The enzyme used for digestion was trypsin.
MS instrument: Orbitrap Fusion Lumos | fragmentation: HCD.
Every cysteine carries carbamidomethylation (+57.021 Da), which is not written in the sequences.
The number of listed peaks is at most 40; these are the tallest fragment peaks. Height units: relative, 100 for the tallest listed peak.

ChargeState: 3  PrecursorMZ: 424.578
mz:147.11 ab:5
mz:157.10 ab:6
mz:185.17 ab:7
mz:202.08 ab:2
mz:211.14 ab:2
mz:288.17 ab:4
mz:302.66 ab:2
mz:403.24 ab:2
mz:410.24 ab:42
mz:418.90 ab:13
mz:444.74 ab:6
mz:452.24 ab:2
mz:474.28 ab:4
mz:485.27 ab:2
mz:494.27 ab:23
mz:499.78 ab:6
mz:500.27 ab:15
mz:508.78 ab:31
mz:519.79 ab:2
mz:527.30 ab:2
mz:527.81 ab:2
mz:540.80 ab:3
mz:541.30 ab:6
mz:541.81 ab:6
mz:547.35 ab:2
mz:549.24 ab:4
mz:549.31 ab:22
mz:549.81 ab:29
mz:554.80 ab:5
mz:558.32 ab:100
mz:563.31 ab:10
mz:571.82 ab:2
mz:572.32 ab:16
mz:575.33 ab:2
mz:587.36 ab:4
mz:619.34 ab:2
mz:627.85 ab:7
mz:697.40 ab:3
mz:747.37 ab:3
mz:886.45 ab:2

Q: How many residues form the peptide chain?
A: The peptide is 11 residues long.

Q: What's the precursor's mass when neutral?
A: 1270.712 Da, calculated as (m/z − 1.00728) × 3.

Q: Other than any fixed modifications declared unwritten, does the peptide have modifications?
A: Yes. Modification entry: carbamylation on the N-terminus.

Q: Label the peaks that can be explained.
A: y1+ = 147.11, b1+ = 157.10, y5++ = 288.17, precursor-NH3+++ = 418.90, y8++ = 452.24, y9-H2O++ = 499.78, y9-NH3++ = 500.27, y9++ = 508.78, y10-H2O++ = 549.31, y10-NH3++ = 549.81, b10-NH3++ = 554.80, y10++ = 558.32, b10++ = 563.31, y5+ = 575.33, b6+ = 697.40, y7+ = 747.37, y8-NH3+ = 886.45

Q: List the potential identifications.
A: [Carbamyl]-IVIRGDRNTGK
Estimated confidence: 90%